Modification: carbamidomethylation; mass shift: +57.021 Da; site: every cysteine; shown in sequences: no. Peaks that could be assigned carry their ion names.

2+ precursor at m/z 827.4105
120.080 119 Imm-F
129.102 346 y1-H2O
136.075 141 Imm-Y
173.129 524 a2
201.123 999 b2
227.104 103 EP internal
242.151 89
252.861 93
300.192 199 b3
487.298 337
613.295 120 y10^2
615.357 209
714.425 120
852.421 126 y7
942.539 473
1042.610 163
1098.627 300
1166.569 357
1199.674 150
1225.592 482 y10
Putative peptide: SLVEPEFGIWDYAK (90%)
Mods: none | Formula: C79H112N16O23 | Calculated monoisotopic mass: 1652.8086 Da | Explained intensity: 58% | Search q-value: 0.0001 | From protein: E1 ubiquitin-activating enzyme (uba-1, Q27481) | Location: 362-375 | Observed mass: 1652.806 Da | Residues the ladder does not order: S1-L2, P5-F7, G8-K14

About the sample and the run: Taxonomy: Caenorhabditis elegans. Sample details: material: whole animals, neuronal proteins labelled by TurboID; genotype: pkc-1(nj3) loss of function; pan-neuronal TurboID; time: young adult; extract: streptavidin-enriched proteins, total peptides. The peptides result from digestion with trypsin. The measurements used Q Exactive HF as the mass spectrometer and HCD for fragmentation.